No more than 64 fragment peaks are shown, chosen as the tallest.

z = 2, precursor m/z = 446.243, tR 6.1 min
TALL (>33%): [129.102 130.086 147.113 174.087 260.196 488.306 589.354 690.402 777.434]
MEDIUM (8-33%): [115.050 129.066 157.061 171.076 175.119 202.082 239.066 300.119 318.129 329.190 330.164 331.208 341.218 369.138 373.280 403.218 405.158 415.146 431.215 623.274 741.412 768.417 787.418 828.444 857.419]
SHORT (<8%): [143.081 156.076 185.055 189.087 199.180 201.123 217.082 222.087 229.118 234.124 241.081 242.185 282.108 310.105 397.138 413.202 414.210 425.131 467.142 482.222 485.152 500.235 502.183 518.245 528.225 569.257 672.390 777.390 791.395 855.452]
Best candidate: NSTTDILK (very strong, 99%)
Bonds covered: 7 of 7
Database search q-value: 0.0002
Ions assigned: 589.354 (y5) | 260.196 (y2) | 147.113 (y1) | 690.402 (y6) | 174.087 (a2) | 129.102 (y1-H2O) | 777.434 (y7) | 488.306 (y4) | 130.086 (y1-NH3) | 318.129 (TTD internal) | 373.280 (y3) | 330.164 (TDI internal) | 202.082 (b2) | 431.215 (TTDI internal) | 405.158 (STTD internal) | 300.119 (TTD-H2O internal) | 171.076 (ST-H2O internal) | 242.185 (y2-H2O) | 217.082 (TD internal) | 201.123 (DI-CO internal) | 189.087 (ST internal) | 229.118 (DI internal) | 672.390 (y6-H2O) | 185.055 (b2-NH3)

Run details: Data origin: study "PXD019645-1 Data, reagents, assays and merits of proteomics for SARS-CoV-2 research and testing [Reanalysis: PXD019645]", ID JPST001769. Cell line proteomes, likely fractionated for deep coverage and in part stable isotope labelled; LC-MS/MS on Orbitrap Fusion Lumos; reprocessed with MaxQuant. Enzymatic digestion was performed using trypsin. Spectra were acquired on Orbitrap Fusion Lumos.